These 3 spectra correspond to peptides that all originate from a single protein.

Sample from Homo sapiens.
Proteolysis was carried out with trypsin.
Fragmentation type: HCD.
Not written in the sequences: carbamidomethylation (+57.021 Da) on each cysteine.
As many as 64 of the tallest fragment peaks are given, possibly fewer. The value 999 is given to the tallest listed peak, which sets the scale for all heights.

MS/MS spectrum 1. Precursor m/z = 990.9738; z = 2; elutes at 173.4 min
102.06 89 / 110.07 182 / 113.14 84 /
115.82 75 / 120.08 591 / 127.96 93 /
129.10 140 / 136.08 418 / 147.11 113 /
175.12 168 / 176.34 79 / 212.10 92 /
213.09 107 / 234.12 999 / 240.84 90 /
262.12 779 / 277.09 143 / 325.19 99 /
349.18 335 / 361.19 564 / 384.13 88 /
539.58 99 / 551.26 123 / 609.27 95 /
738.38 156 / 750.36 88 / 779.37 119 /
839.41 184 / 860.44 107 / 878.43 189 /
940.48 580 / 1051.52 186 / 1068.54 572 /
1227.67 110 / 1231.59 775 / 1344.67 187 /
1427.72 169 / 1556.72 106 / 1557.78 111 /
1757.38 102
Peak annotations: 102.06: immonium E | 120.08: immonium F | 136.08: immonium Y | 175.12: y1 | 234.12: a2 | 262.12: b2 | 277.09: int(EM[Oxidation]) | 349.18: y3 | 361.19: b3 | 738.38: y6 | 750.36: b6 | 839.41: y7 | 940.48: y8 | 1051.52: y9-NH3 | 1068.54: y9 | 1231.59: y10 | 1344.67: y11 | 1427.72: y12-CH4SO
Top candidate: NFVEM[Oxidation]LYQTTFELSSR
How sure: very strong, 99%

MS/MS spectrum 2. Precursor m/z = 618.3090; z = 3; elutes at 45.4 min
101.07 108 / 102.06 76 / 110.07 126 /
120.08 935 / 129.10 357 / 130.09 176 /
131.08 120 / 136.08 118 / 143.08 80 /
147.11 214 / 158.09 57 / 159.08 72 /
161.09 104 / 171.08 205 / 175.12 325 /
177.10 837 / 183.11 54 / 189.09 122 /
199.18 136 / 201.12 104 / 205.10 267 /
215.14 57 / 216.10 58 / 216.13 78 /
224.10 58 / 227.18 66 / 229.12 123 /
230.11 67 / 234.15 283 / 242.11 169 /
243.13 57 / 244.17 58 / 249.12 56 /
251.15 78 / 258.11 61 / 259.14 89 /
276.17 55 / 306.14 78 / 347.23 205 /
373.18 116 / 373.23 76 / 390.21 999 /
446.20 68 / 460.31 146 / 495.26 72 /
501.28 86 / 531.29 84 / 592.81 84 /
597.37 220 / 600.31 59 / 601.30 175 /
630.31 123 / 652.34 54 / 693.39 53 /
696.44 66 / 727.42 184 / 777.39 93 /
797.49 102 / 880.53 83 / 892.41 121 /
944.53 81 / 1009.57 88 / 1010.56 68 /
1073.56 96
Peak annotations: 101.07: immonium Q | 102.06: immonium E | 110.07: immonium H | 120.08: immonium F | 129.10: y1-H2O | 130.09: y1-NH3 | 131.08: int(SA-CO) | 147.11: y1 | 159.08: int(SA) | 161.09: int(TS-CO) | 171.08: int(TS-H2O) | 177.10: a2 | 183.11: int(TV-H2O) | 189.09: int(TS) | 199.18: int(LL-CO) | 201.12: int(TV) | 205.10: b2 | 216.13: y2-H2O | 227.18: int(LL) | 230.11: int(TQ) | 234.15: y2 | 249.12: int(FT) | 251.15: int(HL) | 258.11: int(QE) | 306.14: b3 | 347.23: y3 | 446.20: b5-H2O | 460.31: y4 | 592.81: y10-NH3²⁺ | 597.37: y5 | 696.44: y6 | 797.49: y7 | 944.53: y8 | 1009.57: y9-CH4SO | 1073.56: y9
Top candidate: GFTSASTQEM[Oxidation]TVHLLSK
How sure: very strong, 99%

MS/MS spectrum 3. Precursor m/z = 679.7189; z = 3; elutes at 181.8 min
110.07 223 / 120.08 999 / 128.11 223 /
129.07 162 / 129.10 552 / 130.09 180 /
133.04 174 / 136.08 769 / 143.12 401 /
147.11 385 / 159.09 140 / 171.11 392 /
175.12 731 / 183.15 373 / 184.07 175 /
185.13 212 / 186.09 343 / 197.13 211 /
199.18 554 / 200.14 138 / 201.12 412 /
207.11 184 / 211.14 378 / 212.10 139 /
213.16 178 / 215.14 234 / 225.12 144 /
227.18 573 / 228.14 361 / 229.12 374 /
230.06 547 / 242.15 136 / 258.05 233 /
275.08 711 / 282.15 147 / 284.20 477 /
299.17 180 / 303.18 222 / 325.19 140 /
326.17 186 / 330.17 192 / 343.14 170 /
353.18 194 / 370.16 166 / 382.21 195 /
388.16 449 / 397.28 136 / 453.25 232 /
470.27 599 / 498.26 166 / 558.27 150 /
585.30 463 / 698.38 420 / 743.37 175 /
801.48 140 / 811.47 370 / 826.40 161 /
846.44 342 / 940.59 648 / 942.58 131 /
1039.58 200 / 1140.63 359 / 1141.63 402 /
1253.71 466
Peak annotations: 110.07: immonium H | 129.10: y1-H2O | 130.09: y1-NH3 | 133.04: a1 | 147.11: y1 | 258.05: b2-NH3 | 275.08: b2 | 284.20: int(IAV) | 299.17: int(NIA) | 330.17: int(LTD) | 388.16: b3 | 397.28: int(IAVI) | 453.25: y4-NH3 | 470.27: y4 | 558.27: b5 | 585.30: y5 | 698.38: y6 | 811.47: y7 | 1039.58: y9 | 1140.63: y10 | 1141.63: y10 M+1 | 1253.71: y11
Top candidate: CNIAVILLTDLIIDHSVK
How sure: very strong, 99%

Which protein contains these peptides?
Protein furry homolog-like (FRYL, O94915).